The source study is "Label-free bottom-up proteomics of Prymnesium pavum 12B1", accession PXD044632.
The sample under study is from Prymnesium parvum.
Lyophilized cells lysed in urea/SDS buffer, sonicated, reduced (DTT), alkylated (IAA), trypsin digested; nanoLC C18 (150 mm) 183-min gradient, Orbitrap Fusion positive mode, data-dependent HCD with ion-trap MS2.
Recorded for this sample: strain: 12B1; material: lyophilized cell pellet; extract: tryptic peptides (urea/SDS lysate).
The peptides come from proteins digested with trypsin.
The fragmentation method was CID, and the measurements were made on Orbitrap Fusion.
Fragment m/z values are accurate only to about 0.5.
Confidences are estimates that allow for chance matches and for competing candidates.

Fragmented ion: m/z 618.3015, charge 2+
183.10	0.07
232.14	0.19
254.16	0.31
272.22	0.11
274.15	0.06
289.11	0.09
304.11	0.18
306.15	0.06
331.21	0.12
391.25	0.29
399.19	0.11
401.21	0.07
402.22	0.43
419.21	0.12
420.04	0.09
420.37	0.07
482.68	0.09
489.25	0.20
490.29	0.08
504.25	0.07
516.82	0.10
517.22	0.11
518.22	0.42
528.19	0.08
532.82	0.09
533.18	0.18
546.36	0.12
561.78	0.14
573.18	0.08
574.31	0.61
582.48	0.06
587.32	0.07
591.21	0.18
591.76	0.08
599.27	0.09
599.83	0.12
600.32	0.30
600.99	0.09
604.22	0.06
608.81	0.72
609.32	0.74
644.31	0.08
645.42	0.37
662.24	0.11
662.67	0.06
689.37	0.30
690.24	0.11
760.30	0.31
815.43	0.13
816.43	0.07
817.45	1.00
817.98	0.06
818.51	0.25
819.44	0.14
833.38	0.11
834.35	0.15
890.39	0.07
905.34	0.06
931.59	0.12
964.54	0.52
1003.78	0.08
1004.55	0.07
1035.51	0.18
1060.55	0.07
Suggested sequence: LSAFGDAGDAGVR (99%)
Precursor mass error: -4.7 ppm
Matched intensity: 58%
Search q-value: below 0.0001
Protein: RCC1-like domain-containing protein (AB1Y20_010152, A0AB34K6C9)
Position in protein: 169-181
Residues the ladder does not order: V12-R13
Peak identities: y2+ = 274.15; y3+ = 331.21; y4+ = 402.22; y5+ = 517.22; y6+ = 574.31; y7+ = 645.42; y8+ = 760.30; y9+ = 817.45; y10+ = 964.54; y10++ = 482.68; y11+ = 1035.51; y11++ = 518.22; y12++ = 561.78; b3+ = 272.22; b4+ = 419.21; b6+ = 591.21; b7+ = 662.24; b9+ = 834.35; b10+ = 905.34; b2-H2O+ = 183.10; b3-H2O+ = 254.16; b4-H2O+ = 401.21; b6-H2O+ = 573.18; b7-H2O+ = 644.31; a4+ = 391.25; p-H2O++ = 609.32